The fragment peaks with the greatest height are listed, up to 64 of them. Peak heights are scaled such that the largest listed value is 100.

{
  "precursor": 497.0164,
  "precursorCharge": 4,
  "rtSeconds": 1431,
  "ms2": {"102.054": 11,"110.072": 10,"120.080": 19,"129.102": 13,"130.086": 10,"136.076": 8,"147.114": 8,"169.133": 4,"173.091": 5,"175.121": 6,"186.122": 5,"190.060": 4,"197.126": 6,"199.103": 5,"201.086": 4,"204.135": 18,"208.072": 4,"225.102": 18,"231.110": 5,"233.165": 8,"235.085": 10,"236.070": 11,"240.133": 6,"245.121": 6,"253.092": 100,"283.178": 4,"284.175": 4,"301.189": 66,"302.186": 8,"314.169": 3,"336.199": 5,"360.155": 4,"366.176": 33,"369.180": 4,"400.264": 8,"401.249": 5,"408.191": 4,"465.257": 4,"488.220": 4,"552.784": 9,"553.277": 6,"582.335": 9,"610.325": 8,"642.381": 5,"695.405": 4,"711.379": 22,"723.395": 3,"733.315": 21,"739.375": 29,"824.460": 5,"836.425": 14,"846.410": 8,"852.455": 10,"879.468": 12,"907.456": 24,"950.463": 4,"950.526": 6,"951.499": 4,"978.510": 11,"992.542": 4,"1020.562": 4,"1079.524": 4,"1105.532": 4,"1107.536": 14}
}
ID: DHIPVREQEPAAEIVPGK, fairly confident, 90%
Mods: none; Molecular formula: C87H141N25O28; Intensity explained: 51%; Bond coverage: 7 of 17; Observed mass: 1984.036 Da; Residues whose order the peaks leave open: D1-H2, P4-E9, P10-A12, E13-V15
Assigned peaks:
102.05,immonium E
110.07,immonium H
129.10,y1-H2O
130.09,y1-NH3
147.11,y1
201.09,internal AE
204.14,y2
225.10,a2
235.09,b2-H2O
253.09,b2
283.18,y3-H2O
301.19,y3
366.18,b3
369.18,internal EPAA
552.78,b9++
642.38,y6
695.41,y7-H2O
739.38,internal PVREQE
992.54,y10-H2O

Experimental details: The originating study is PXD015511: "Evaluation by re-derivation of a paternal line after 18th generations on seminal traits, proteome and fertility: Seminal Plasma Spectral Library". Material from Oryctolagus cuniculus was analysed. Digestion of the proteins employed trypsin. Data were collected on TripleTOF 5600.